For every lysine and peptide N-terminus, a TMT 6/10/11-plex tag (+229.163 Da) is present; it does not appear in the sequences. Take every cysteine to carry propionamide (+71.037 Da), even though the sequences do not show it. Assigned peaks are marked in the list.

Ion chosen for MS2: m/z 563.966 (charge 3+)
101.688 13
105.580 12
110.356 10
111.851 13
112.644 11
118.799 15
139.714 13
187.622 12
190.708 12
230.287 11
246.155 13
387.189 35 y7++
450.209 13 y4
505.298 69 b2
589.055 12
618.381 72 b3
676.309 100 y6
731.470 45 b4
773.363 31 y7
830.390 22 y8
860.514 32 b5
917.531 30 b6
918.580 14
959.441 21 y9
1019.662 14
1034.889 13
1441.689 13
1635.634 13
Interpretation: FQILEGPPESMGR
Confidence: 99%
Modified residues: only the fixed ones; Chemical formula: C72[13C]4H121N18[15N]O22S; Calculated mass: 1688.8759 Da; Share of listed intensity explained: 69%; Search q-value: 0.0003; Source protein: Rab GDP dissociation inhibitor alpha (Gdi1, P50396); Taxon: Mus musculus; Measured neutral mass: 1688.876 Da

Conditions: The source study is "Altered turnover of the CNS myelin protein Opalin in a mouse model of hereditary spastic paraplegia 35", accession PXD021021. Species sampled: Mus musculus. For digestion, trypsin was used. Data acquired on LTQ Orbitrap Velos. Processing: isotope clusters collapsed and converted to charge 1; other peaks left as measured.